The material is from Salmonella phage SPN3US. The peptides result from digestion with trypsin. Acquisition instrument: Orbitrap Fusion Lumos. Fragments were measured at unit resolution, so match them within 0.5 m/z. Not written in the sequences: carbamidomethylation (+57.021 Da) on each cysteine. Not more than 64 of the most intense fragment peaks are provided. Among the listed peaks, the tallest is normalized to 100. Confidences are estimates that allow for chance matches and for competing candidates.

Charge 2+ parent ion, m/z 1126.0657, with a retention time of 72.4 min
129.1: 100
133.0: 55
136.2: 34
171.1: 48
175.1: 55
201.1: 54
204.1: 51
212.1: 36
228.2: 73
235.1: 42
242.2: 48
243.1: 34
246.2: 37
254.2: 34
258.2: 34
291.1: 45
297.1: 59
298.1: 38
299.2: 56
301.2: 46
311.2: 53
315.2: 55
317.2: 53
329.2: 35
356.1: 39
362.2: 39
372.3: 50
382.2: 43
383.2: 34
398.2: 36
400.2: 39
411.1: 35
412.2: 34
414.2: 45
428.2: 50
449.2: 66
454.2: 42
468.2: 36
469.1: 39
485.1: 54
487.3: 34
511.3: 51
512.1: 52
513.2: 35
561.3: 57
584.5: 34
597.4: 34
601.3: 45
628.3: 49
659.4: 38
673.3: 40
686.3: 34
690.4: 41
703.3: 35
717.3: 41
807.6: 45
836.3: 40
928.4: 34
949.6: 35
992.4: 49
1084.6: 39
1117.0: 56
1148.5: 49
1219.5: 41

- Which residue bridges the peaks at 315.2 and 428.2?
  Here the gap is 113.0, a match for leucine or isoleucine (L/I) with its residue mass of 113.1.

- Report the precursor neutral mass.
  Neutral mass = 2 × (m/z − 1.00728) = 2250.117 Da.

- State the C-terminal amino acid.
  Asparagine (N)

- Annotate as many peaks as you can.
  133.0: y1, 204.1: y2, 291.1: y3, 362.2: y4, 449.2: y5, 690.4: y8, 228.2: b2, 315.2: b3, 428.2: b4, 992.4: b10, 1148.5: b12, 297.1: b3-H2O, 1117.0: precursor-H2O 2+

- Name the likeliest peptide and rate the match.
  KVSISTTM[Oxidation]GAGVAVDQAGLSASAN (99%)